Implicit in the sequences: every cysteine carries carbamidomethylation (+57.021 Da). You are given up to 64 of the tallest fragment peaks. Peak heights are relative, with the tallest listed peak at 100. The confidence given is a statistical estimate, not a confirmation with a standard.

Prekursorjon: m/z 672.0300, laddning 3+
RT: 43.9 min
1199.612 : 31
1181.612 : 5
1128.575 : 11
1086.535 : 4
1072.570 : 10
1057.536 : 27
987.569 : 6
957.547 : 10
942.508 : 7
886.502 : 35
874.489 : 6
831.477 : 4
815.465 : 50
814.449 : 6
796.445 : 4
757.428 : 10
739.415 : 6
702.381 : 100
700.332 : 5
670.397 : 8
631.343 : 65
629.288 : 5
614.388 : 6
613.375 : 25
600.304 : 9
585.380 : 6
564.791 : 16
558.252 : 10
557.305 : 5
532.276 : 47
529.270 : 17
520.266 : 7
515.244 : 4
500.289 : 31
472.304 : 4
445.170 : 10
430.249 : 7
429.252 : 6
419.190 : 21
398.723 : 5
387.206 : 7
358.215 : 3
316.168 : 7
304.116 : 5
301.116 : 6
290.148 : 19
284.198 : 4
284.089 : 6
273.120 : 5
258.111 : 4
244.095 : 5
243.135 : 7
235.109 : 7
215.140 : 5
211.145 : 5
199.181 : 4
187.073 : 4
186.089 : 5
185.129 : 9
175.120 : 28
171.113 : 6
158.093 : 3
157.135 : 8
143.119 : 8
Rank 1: LPFAALGSGQDAALAVLEDR, strong
Chemical formula: C89H144N24O29; Precursor error: +7.5 ppm; Bonds covered: 18 of 19; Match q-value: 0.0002; Protein: proteasome endopeptidase complex (PSMB10, F6SZ35); Species: Equus caballus; Order taken from the database: L1-P2
Fragment ions: 175.120 -> y1, 290.148 -> y2, 419.190 -> y3, 532.276 -> y4, 631.343 -> y5, 702.381 -> y6, 815.465 -> y7, 886.502 -> y8, 957.547 -> y9, 1072.570 -> y10, 211.145 -> b2, 358.215 -> b3, 429.252 -> b4, 500.289 -> b5, 613.375 -> b6, 670.397 -> b7, 757.428 -> b8, 814.449 -> b9, 942.508 -> b10, 1057.536 -> b11, 1128.575 -> b12, 1199.612 -> b13, 158.093 -> y1-NH3, 273.120 -> y2-NH3, 515.244 -> y4-NH3, 739.415 -> b8-H2O, 796.445 -> b9-H2O, 1181.612 -> b13-H2O, 585.380 -> a6, 143.119 -> int. LG-CO, 157.135 -> int. AL-CO, 171.113 -> int. LG, 185.129 -> int. AL, 186.089 -> int. GQ, 187.073 -> int. DA, 215.140 -> int. LE-CO, 243.135 -> int. LE, 244.095 -> int. QD, 258.111 -> int. DAA, 284.198 -> int. LAV, 301.116 -> int. GQD, 316.168 -> int. PFA, 387.206 -> int. PFAA

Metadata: The sample comes from Equus caballus. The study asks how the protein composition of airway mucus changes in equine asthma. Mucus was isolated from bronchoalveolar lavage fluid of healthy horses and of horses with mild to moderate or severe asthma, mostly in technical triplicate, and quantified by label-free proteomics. Experimental condition: material: airway mucus from bronchoalveolar lavage fluid; extract: Alcian Blue precipitated mucus pellet, FASP tryptic digest. Protein digestion was performed with trypsin. How were the spectra acquired? On Q Exactive HF, using HCD.